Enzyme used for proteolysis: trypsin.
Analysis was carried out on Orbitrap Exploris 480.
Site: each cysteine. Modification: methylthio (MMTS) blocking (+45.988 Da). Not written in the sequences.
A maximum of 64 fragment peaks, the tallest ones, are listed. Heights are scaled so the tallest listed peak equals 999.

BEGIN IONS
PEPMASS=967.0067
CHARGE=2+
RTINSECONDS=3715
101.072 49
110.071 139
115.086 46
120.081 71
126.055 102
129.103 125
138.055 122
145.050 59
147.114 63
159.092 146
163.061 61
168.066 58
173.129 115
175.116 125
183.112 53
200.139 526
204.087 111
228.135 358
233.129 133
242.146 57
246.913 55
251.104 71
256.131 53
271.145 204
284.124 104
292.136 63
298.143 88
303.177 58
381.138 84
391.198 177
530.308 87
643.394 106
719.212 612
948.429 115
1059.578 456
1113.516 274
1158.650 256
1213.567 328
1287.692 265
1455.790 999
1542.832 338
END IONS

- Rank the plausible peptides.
  NIYSPAEVSETVINIQR
Confidence: 99%

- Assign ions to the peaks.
  101.072 immonium Q
175.116 y1
200.139 a2
228.135 b2
251.104 int(YS)
256.131 int(SPA)
298.143 int(PAE)
303.177 y2
391.198 b3
530.308 y4
643.394 y5
1059.578 y9
1158.650 y10
1287.692 y11
1455.790 y13
1542.832 y14

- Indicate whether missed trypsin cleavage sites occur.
  Zero.

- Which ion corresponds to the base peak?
  m/z 1455.790: y13, the last 13 residues (PAEVSETVINIQR), charge 1+.

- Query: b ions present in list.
  b2 and b3.